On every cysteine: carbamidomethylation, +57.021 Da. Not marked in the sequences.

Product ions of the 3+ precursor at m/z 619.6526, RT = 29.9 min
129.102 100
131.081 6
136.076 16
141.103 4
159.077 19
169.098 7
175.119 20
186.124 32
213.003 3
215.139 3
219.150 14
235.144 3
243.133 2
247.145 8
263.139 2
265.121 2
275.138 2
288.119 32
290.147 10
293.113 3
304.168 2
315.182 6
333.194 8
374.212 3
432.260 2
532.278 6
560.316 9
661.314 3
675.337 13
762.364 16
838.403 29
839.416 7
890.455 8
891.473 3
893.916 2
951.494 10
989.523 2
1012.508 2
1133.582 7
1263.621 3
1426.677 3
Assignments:
136.076: Y immonium
169.098: b2-NH3
175.119: y1
186.124: b2
290.147: y2
315.182: b3-H2O
333.194: b3
432.260: b4
532.278: y4
661.314: y5
762.364: y6
890.455: y7
891.473: y15-H2O^2
989.523: y8
1133.582: y10
Sequences that fit: {"GKFVYEGSVKTEIEDR": "99%"}
Mods: none
Chemical formula: C82H129N21O28
Share of listed intensity explained: 34%
Backbone bonds with an ion: 11 of 15
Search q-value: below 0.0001
Likely interfering peptide: TGEIYDSVQAR (2+, m/z 619.80): b2 159.077, b3 288.119, y3 374.212, y5 560.316, y7 838.403, y8 951.494

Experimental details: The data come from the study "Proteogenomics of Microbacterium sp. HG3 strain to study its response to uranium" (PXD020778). The sample comes from Microbacterium sp. Sample conditions: strain: HG3. Proteins were digested with trypsin. Instrument for these spectra: Q Exactive HF.